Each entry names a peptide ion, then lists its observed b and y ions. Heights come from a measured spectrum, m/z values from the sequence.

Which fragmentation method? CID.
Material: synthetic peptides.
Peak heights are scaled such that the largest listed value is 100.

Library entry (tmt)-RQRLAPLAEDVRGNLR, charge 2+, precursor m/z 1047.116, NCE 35
459.267, 5% (y4)
514.330, 3% (b2)
655.862, 3% (y12^2)
670.431, 1% (b3)
690.401, 1% (b10^2)
714.437, 19% (y6)
783.515, 1% (b4)
829.464, 16% (y7)
846.497, 3% (b13^2)
854.552, 8% (b5)
903.518, 5% (b14^2)
951.605, 31% (b6)
958.506, 7% (y8)
960.060, 100% (b15^2)
1029.544, 91% (y9)
1135.726, 7% (b8)
1239.680, 3% (y11)
1264.769, 17% (b9)
1310.718, 1% (y12)
1379.796, 17% (b10)
1423.802, 1% (y13)

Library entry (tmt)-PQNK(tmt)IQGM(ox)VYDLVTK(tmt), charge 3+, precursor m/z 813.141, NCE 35
376.276, 42% (y1)
455.282, 8% (b2)
463.795, 17% (b4^2)
477.323, 46% (y2)
520.337, 21% (b5^2)
569.324, 8% (b3)
576.392, 38% (y3)
584.366, 50% (b6^2)
612.877, 21% (b7^2)
635.849, 8% (y9^2)
686.395, 29% (b8^2)
689.476, 79% (y4)
699.879, 8% (y10^2)
735.929, 54% (b9^2)
756.421, 12% (y11^2)
874.974, 100% (b11^2)
926.582, 8% (b4)
931.516, 42% (b12^2)
935.050, 4% (y12^2)
967.566, 38% (y6)
981.050, 25% (b13^2)
992.071, 4% (y13^2)
1031.574, 12% (b14^2)
1039.666, 4% (b5)
1066.635, 12% (y7)
1167.725, 4% (b6)
1270.691, 8% (y9)
1470.850, 12% (b9)

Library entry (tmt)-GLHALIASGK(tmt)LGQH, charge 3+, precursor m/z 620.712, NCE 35
269.171, 13% (b3^2)
287.192, 1% (b1)
304.690, 19% (b4^2)
341.157, 5% (y3)
361.232, 31% (b5^2)
400.276, 5% (b2)
417.774, 11% (b6^2)
434.764, 5% (y6^2)
453.292, 10% (b7^2)
454.241, 7% (y4)
478.280, 12% (y7^2)
496.808, 4% (b8^2)
513.798, 6% (y8^2)
525.319, 3% (b9^2)
537.335, 5% (b3)
570.340, 10% (y9^2)
608.372, 13% (b4)
626.882, 1% (y10^2)
662.401, 3% (y11^2)
703.948, 26% (b10^2)
721.456, 9% (b5)
730.930, 2% (y12^2)
760.490, 25% (b11^2)
789.001, 21% (b12^2)
811.499, 4% (y5)
834.540, 9% (b6)
853.030, 100% (b13^2)
868.520, 8% (y6)
905.577, 6% (b7)
955.552, 11% (y7)
992.609, 3% (b8)
1026.589, 7% (y8)
1139.673, 2% (y9)

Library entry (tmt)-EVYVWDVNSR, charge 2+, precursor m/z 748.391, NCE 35
262.151, 1% (y2)
359.213, 29% (b1)
376.194, 2% (y3)
388.688, 3% (y6^2)
458.281, 24% (b2)
475.262, 88% (y4)
590.289, 7% (y5)
621.345, 29% (b3)
720.413, 37% (b4)
776.369, 17% (y6)
875.437, 14% (y7)
906.492, 9% (b5)
1021.519, 100% (b6)
1038.500, 28% (y8)
1120.588, 11% (b7)
1137.569, 24% (y9)
1234.631, 4% (b8)
1321.663, 7% (b9)

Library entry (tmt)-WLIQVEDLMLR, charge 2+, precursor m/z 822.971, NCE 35
288.203, 2% (y2)
388.702, 12% (y6^2)
416.250, 39% (b1)
419.243, 3% (y3)
502.266, 2% (y8^2)
529.334, 52% (b2)
532.328, 100% (y4)
615.350, 2% (y10^2)
642.418, 43% (b3)
647.354, 26% (y5)
770.476, 39% (b4)
776.397, 14% (y6)
869.545, 20% (b5)
875.466, 20% (y7)
998.587, 20% (b6)
1003.524, 33% (y8)
1113.614, 98% (b7)
1116.608, 54% (y9)
1226.698, 15% (b8)
1229.692, 49% (y10)
1357.739, 13% (b9)
1470.823, 7% (b10)

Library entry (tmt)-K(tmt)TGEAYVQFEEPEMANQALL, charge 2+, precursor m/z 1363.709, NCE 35
558.325, 1% (y5)
587.428, 9% (b1)
629.362, 2% (y6)
688.476, 3% (b2)
745.497, 3% (b3)
760.402, 2% (y7)
806.443, 8% (b10^2)
870.964, 38% (b11^2)
874.540, 17% (b4)
919.490, 4% (b12^2)
945.577, 13% (b5)
984.012, 19% (b13^2)
986.498, 23% (y9)
1049.532, 13% (b14^2)
1085.051, 15% (b15^2)
1108.640, 30% (b6)
1115.540, 3% (y10)
1142.072, 20% (b16^2)
1206.101, 78% (b17^2)
1207.709, 51% (b7)
1241.620, 100% (b18^2)
1244.583, 3% (y11)
1298.162, 28% (b19^2)
1335.767, 29% (b8)
1391.651, 1% (y12)
1482.836, 22% (b9)
1519.710, 3% (y13)
1611.878, 42% (b10)
1740.921, 99% (b11)
1837.974, 1% (b12)
1967.016, 8% (b13)

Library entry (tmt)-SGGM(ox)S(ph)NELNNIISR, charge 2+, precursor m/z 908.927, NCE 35
262.151, 8% (y2)
317.202, 5% (b1)
374.224, 10% (b2)
375.235, 12% (y3)
415.248, 2% (y7^2)
431.245, 15% (b3)
479.769, 3% (y8^2)
488.319, 15% (y4)
536.791, 5% (y9^2)
578.281, 7% (b4)
602.362, 24% (y5)
620.290, 4% (y10^2)
693.808, 4% (y11^2)
716.405, 46% (y6)
722.319, 19% (y12^2)
745.279, 12% (b5)
750.829, 13% (y13^2)
829.489, 100% (y7)
958.532, 33% (y8)
988.364, 21% (b7)
1072.575, 91% (y9)
1101.448, 18% (b8)
1215.491, 14% (b9)
1239.573, 16% (y10)
1329.534, 11% (b10)
1386.608, 2% (y11)
1442.618, 31% (b11)
1443.630, 15% (y12)
1500.651, 13% (y13)
1555.703, 16% (b12)
1642.734, 13% (b13)

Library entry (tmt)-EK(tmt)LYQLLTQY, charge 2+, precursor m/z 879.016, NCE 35
310.140, 2% (y2)
359.213, 3% (b1)
411.187, 2% (y3)
560.842, 34% (b5^2)
617.384, 68% (b6^2)
637.356, 2% (y5)
673.926, 58% (b7^2)
716.471, 7% (b2)
724.450, 47% (b8^2)
765.414, 3% (y6)
788.479, 100% (b9^2)
829.555, 6% (b3)
992.618, 9% (b4)
1120.677, 12% (b5)
1233.761, 12% (b6)
1346.845, 19% (b7)
1398.819, 2% (y9)
1447.892, 8% (b8)

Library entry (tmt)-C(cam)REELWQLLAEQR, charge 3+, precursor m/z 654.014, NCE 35
273.655, 3% (b2^2)
303.178, 54% (y2)
338.176, 5% (b3^2)
390.201, 2% (b1)
402.697, 21% (b4^2)
432.220, 5% (y3)
459.239, 8% (b5^2)
503.257, 22% (y4)
522.285, 2% (y8^2)
552.279, 17% (b6^2)
616.341, 100% (y5)
643.349, 6% (y10^2)
672.850, 54% (b8^2)
675.345, 3% (b3)
729.425, 78% (y6)
764.911, 54% (b10^2)
785.920, 3% (y12^2)
804.387, 2% (b4)
857.484, 16% (y7)
893.461, 10% (b12^2)
917.471, 6% (b5)
1043.563, 5% (y8)
1103.551, 5% (b6)
1156.647, 5% (y9)
1231.609, 3% (b7)
1344.693, 2% (b8)